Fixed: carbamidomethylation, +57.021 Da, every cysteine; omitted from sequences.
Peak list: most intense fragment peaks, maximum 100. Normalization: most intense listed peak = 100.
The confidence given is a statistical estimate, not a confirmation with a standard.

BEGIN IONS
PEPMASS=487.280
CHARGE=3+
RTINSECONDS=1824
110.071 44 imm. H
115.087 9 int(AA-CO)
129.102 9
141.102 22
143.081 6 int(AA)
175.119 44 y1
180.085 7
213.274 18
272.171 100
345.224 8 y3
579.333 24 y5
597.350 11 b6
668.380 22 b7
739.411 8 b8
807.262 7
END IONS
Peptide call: RLNAAAAAAAPHGLR, 90%
Explained intensity: 52%
Cleavages seen: 6 of 14
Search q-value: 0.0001

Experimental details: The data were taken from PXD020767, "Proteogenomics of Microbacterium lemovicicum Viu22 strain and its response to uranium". Sample: Microbacterium sp. LEw-1055. Experimental condition: strain: Viu22. Digest: trypsin. Source instrument: Q Exactive HF.